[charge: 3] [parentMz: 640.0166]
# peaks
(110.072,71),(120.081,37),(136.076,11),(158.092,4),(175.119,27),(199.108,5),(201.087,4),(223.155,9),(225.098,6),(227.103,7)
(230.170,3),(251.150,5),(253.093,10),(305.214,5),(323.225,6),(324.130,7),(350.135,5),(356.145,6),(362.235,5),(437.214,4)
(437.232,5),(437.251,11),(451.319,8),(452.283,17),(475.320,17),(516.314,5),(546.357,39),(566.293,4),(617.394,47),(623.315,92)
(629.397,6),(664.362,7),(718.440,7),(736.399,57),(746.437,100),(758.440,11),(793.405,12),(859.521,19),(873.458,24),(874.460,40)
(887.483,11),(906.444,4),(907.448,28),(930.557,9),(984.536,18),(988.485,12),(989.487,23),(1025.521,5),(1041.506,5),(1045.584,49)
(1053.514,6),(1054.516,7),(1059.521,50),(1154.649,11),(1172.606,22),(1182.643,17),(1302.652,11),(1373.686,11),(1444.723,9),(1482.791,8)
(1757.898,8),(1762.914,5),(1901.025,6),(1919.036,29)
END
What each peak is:
  175.119 y1 +R
  437.251 y3 +YV
  566.293 y4 +E
  623.315 y5 +G
  736.399 y6 +I
  873.458 y7 +H
  437.232 y7(2+)
  988.485 y8 +D
  1059.521 y9 +A
  1172.606 y10 +I
  362.235 b1 +(tmtpro)-G
  475.320 b2 +L
  546.357 b3 +A
  617.394 b4 +A
  746.437 b5 +E
  859.521 b6 +I
  930.557 b7 +A
  1045.584 b8 +D
  1182.643 b9 +H
  158.092 y1-NH3
  1041.506 y9-H2O
  718.440 a5
  1154.649 a9
  201.087 int AE
  223.155 int HI-CO
  225.098 int DH-CO
  251.150 int HI
  253.093 int DH
  324.130 int ADH
  350.135 int GEY
  437.214 int IADH
  110.072 H immonium
  136.076 Y immonium
  305.214 whole tag
Leading candidate: (tmtpro)-GLAAEIADHIGEYVR 0.99
Modified residues: a TMTpro tag on the N-terminus
Molecular formula: C79[13C]7H137N21[15N]2O26
Theoretical neutral mass: 1917.0281 Da
Precursor mass error: -0.0 ppm
Backbone bonds with an ion: 13 of 14
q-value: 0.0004
From protein: histidine--tRNA ligase (HARS, A0A9F2W8K2)
Organism: Python bivittatus
Residues whose order the peaks leave open: Y13-V14

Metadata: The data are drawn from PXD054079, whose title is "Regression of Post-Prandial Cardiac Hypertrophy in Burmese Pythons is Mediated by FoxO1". The sample derives from Python bivittatus. Experimental condition: material: heart ventricle tissue; mixed: pooled feeding timepoints (TMT multiplex). Proteins were digested with trypsin. The instrument used was Q Exactive HF-X. These are deconvoluted peaks, so an ion of higher charge, the precursor included, can appear at its 1+ m/z.